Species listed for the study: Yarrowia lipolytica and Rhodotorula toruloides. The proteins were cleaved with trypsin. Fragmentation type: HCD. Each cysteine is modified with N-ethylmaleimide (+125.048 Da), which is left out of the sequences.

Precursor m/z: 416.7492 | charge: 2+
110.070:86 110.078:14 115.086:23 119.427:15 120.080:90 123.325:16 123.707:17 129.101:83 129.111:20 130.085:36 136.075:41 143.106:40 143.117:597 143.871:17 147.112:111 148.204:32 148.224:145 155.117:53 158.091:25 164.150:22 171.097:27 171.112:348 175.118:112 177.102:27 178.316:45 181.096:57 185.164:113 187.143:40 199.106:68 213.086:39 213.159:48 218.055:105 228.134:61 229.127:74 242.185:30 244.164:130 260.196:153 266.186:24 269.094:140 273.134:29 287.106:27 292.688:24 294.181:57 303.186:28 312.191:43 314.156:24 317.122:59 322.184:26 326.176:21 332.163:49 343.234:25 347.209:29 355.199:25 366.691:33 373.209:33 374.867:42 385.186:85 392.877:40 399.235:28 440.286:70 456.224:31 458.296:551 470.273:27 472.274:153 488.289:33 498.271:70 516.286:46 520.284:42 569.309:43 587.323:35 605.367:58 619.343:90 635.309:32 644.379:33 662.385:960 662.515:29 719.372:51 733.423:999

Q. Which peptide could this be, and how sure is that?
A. VAGFPTIK (very strong, 99%)

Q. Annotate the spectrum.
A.
mz,ion
120.080,imm F
129.101,y1-H2O+
130.085,y1-NH3+
143.117,a2+
147.112,y1+
171.112,b2+
181.096,int PT-H2O
199.106,int PT
228.134,b3+
242.185,y2-H2O+
260.196,y2+
294.181,y5-H2O++
303.186,y5++
312.191,int PTI
343.234,y3-H2O+
440.286,y4-H2O+
458.296,y4+
605.367,y5+
644.379,y6-H2O+
662.385,y6+
733.423,y7+